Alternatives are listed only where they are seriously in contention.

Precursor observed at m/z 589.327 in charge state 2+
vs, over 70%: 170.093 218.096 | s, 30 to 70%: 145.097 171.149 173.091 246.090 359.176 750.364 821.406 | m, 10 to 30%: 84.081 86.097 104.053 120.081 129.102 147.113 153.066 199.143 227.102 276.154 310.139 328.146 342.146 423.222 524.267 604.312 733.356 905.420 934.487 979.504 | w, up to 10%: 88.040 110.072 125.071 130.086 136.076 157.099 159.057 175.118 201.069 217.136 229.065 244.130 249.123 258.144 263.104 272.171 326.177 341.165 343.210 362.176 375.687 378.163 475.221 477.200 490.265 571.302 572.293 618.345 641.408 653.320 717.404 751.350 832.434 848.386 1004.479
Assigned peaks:
147.113,y1 +K
618.345,y5
717.404,y6 +V
832.434,y7 +D
979.504,y8 +F
490.265,y8++
199.143,b2 +VV
129.102,y1-H2O
130.086,y1-NH3
244.130,y2-H2O
171.149,a2
84.081,immonium K-NH3
86.097,immonium L/I
88.040,immonium D
120.081,immonium F
Proposed sequence: VVFDVDKIDK [99%]
Modifications: none
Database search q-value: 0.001
Protein match: Anaerobic ribonucleoside-triphosphate reductase (nrdD, A0A0H2UN67)
Taxon: Streptococcus pneumoniae
Residues whose order the peaks leave open: D6-D9
Another precursor seems to contribute: NMLAPETFEK [z=2] - b2 246.090, y2 276.154, b3 359.176, y3 423.222, y4 524.267, y6 750.364, y8 934.487

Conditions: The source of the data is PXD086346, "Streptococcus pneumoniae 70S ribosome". Organism: Streptococcus pneumoniae TIGR4. The study checks for ribosomal protein bL27 and its N-terminal processing in purified 70S ribosomes of Streptococcus pneumoniae. Ribosomes from wild-type TIGR4 are compared with those from a TIGR4 mutant lacking the Prp protease, one run each. Experimental condition: strain: TIGR4; material: purified 70S ribosome; extract: in-gel trypsin digest, three gel slices. Digestion enzyme: trypsin. MS/MS acquired on Q Exactive HF.